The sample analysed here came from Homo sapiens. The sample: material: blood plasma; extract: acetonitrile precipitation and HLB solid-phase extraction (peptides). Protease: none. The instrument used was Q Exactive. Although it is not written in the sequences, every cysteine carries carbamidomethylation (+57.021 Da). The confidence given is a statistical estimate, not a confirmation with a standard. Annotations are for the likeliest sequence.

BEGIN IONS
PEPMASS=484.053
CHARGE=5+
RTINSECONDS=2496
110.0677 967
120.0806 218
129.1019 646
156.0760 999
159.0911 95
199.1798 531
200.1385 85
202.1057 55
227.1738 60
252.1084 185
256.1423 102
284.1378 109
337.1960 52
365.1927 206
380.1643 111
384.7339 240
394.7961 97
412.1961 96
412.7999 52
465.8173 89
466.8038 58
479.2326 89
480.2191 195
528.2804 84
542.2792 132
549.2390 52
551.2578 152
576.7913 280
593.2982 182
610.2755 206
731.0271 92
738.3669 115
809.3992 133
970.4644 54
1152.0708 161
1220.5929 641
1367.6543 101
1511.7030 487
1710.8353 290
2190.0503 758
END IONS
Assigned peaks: 156.0760 -> y1; 380.1643 -> y3; 479.2326 -> y4; 610.2755 -> y5; 738.3669 -> y6; 809.3992 -> y7; 1220.5929 -> y10; 1367.6543 -> y11; 1511.7030 -> y13; 1710.8353 -> y15; 2190.0503 -> y20; 1152.0708 -> y21^2; 227.1738 -> b2; 199.1798 -> a2; 200.1385 -> internal-AK; 252.1084 -> internal-GGH; 256.1423 -> internal-PW-CO; 284.1378 -> internal-PW; 365.1927 -> internal-LGGH; 412.1961 -> internal-PWQ; 120.0806 -> imm(F); 159.0911 -> imm(W)
Candidates, best first:
1) ILGGHLDAKGSFPWQAKMVSHH [almost certain]
Elemental formula: C110H166N32O28S
Matched intensity: 62%
Bonds covered: 12 of 21
Observed mass: 2415.229 Da
Order taken from the database: G3-D7, A8-K9, G10-S11, P13-Q15, S20-H21